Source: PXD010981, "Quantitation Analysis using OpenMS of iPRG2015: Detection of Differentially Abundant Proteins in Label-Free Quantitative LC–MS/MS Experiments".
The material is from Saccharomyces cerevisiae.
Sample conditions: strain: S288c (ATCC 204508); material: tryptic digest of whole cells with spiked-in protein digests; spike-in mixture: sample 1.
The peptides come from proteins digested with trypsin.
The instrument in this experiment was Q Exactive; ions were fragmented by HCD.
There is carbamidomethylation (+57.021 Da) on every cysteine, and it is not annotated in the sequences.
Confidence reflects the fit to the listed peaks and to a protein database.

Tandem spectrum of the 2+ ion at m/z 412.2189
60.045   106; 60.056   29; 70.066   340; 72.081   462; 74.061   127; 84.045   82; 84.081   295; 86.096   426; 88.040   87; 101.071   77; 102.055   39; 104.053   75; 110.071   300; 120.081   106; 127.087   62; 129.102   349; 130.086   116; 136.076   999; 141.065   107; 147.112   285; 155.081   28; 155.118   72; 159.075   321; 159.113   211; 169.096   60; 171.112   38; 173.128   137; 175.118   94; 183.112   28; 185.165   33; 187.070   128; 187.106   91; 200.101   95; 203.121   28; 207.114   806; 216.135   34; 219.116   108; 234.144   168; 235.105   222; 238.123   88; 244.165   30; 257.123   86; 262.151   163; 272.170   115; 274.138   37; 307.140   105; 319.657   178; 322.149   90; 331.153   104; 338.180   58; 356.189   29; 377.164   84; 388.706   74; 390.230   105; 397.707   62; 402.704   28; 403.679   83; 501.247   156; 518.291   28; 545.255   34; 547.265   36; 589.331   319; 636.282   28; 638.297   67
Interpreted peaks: 136.076 is imm Y, 207.114 is a2, 72.081 is imm V, 129.102 is y1-H2O, 589.331 is y6, 84.081 is imm K-NH3, 147.112 is y1, 235.105 is b2, 234.144 is y2, 130.086 is y1-NH3, 60.045 is imm S, 390.230 is y4, 187.106 is y4-NH3²⁺, 257.123 is int. AQG, 84.045 is imm Q-NH3, 101.071 is imm Q, 216.135 is y2-H2O, 356.189 is int. AQGV, 518.291 is y5
Top candidate: AYAQGVSK
Conf.: near certain
Modifications: none; Elemental formula: C36H58N10O12; Mass error: -0.4 ppm; Explained intensity: 50%; Bond coverage: 5 of 7; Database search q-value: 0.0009; Observed mass: 822.423 Da; Order not fixed by the main ion series: A1-Y2, G5-V6